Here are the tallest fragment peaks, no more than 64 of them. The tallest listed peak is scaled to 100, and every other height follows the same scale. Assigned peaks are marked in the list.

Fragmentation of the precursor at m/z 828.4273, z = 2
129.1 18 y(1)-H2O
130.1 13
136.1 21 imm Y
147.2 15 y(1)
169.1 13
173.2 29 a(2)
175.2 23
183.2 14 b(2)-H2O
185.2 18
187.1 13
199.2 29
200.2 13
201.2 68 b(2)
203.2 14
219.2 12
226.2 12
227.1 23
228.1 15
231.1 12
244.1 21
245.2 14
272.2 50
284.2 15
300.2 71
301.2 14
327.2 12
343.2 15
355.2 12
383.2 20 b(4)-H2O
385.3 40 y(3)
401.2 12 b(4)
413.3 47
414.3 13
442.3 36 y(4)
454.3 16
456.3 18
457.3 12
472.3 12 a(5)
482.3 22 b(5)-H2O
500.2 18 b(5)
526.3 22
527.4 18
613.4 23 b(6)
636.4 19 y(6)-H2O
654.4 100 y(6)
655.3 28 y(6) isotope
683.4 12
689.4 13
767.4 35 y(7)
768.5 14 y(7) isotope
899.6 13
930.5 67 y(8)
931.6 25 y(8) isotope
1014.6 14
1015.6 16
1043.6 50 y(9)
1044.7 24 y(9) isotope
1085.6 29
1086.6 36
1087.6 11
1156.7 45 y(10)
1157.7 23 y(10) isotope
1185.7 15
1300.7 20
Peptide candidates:
1) EAPCVLIYIPDGHTK (0.99)
Mods: none
Chemical formula: C75H118N18O22S
Calculated monoisotopic mass: 1654.8389 Da
Cleavages seen: 10 of 14
Protein match: Bifunctional glutamate/proline--tRNA ligase (EPRS1, P07814)

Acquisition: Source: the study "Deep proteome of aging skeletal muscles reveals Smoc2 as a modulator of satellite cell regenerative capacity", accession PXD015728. The sample was obtained from Homo sapiens. The proteins had been digested by trypsin. These spectra were measured on Orbitrap Fusion Lumos. Low-resolution MS/MS; allow 0.5 m/z on fragment masses.